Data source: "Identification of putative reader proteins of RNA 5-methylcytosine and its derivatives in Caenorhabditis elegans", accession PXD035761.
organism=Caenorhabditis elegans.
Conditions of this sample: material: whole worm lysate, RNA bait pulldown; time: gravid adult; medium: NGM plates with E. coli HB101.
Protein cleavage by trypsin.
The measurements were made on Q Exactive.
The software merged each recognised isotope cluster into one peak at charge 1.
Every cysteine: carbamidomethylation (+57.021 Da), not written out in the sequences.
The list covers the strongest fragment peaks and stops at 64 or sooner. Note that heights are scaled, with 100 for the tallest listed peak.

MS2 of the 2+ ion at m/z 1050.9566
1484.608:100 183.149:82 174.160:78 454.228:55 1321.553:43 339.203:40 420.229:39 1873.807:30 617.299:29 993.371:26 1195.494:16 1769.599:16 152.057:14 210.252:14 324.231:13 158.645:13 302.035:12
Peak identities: 183.149 = a2+, 339.203 = b3+, 420.229 = y4+, 454.228 = b4+, 617.299 = b5+, 1321.553 = y12+, 1484.608 = y13+
Assignment: PLQDYYNDDDAELEAMAK
P(correct): 90%
Elemental formula: C90H133N21O35S | Matched intensity: 63% | Source protein: DMAP1-binding domain-containing protein (dip-2, A0A061AD00) | Position in protein: 358-375 | Observed mass: 2099.899 Da | Order not fixed by the main ion series: P1-Q3, N7-E14, A15-K18